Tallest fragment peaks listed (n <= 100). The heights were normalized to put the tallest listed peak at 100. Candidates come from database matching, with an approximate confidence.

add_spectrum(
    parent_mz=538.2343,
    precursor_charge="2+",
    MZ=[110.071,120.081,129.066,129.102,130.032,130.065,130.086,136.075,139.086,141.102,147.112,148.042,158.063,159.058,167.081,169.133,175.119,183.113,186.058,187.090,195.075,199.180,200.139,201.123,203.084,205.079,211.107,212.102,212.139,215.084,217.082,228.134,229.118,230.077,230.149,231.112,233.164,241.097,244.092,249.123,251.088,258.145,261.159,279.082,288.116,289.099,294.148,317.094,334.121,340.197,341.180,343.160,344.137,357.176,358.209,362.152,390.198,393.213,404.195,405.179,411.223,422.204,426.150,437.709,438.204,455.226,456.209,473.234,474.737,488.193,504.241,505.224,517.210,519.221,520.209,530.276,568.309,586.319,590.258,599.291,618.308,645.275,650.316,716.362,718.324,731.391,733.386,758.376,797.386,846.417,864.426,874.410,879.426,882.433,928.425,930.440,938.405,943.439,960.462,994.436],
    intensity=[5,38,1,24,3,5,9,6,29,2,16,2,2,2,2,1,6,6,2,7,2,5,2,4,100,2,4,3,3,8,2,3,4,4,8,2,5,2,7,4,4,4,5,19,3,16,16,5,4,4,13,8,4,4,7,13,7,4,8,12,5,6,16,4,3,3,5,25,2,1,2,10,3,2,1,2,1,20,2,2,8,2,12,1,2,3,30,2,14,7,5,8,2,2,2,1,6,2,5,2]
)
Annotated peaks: y1 +K (147.112), y2 +M[+15.9949] (294.148), y3 +Q (422.204), y5 +LD (650.316), y6 +F (797.386), y7 +M (928.425), b2 +M[+15.9949]M (279.082), b3 +F (426.150), y1-H2O (129.102), y1-NH3 (130.086), y2-CH4SO (230.149), y3-CH4SO (358.209), y3-H2O (404.195), y3-NH3 (405.179), y4-CH4SO (473.234), y4-H2O (519.221), y4-NH3 (520.209), y5-CH4SO (586.319), y6-CH4SO (733.386), y7-CH4SO (864.426), b2-CH4SO (215.084), b3-CH4SO (362.152), b6-CH4SO (718.324), a2 (251.088), internal LDQ (357.176), internal FLDQ (504.241), imm F (120.081)
Proposed sequence: M[+15.9949]MFLDQM[+15.9949]K
Confidence in the match: 95%
Monoisotopic mass: 1074.4548 Da
Mass error: -0.7 ppm
Bonds covered: 6 of 7
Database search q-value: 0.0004
Neutral mass: 1074.454 Da
Order not shown by the fragments: L4-D5

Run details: Species in the dataset: Spodoptera frugiperda and Trichoplusia ni. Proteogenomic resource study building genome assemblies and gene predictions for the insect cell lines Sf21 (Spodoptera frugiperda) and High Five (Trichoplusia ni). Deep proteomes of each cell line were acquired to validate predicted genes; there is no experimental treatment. Experimental condition: strain: Sf21; material: cells; extract: tryptic peptides, high pH reversed-phase prefractionated; method: MaxQuant Andromeda peak list, HCD FTMS. Cleavage enzyme: trypsin. Peaks come from MaxQuant's processed lists, in which most multiply charged fragments are given as 1+.